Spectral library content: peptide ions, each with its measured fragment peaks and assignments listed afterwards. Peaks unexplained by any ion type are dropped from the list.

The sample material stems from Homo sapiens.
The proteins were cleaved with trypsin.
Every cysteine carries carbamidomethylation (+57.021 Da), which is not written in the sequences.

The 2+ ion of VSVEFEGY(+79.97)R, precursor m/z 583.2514
268.164	8	b_3-H2O
475.167	14	y_3
544.277	11	b_5-H2O
574.244	9	p-H2O++
586.201	10	y_4-H2O
604.215	23	y_4
751.282	100	y_5
862.312	31	y_6-H2O
880.326	56	y_6
979.397	27	y_7
1049.411	5	y_8-NH3
1066.430	20	y_8
ID confidence: 99%

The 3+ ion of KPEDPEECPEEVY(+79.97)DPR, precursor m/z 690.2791
272.172	25	y_2
356.150	8	y_5-H2O++
387.132	6	internal ECP
470.224	7	b_4
493.197	15	b_8++
533.714	16	y_8-H2O++
567.282	6	b_5
622.735	14	y_9++
630.224	49	y_4
684.269	6	p-H2O+++
696.324	25	b_6
720.304	8	b_12++
720.800	12	b_12++ isotope
729.299	27	y_5
807.348	9	b_7-H2O
813.270	31	internal PEEVY(+79.97)D
825.362	64	b_7
840.335	10	y_6-H2O
858.344	26	y_6
899.323	6	b_14++
967.379	14	b_8-H2O
985.387	100	b_8
987.375	15	y_7
1084.431	95	y_8
1211.491	26	b_10
1226.462	19	y_9-H2O
1340.534	38	b_11
2068.819	26	p
ID confidence: 99%

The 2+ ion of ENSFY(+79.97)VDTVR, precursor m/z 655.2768
490.219	30	y_7++
490.263	42	y_4
533.735	20	y_8++
589.333	66	y_5
703.212	19	b_5-H2O
832.361	100	y_6
979.435	31	y_7
1066.467	19	y_8
ID confidence: 99%

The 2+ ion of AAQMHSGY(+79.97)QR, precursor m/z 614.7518
271.143	1	b_3
511.248	2	a_5
534.704	4	y_8-H2O++
539.243	2	b_5
546.205	1	y_3
579.234	5	y_9++
603.231	5	y_4
605.746	4	p-H2O++
626.270	3	b_6
690.262	12	y_5
809.310	2	y_6-H2O
827.321	13	y_6
940.352	1	y_7-H2O
958.362	7	y_7
1086.423	6	y_8
1228.495	100	p
ID confidence: 99%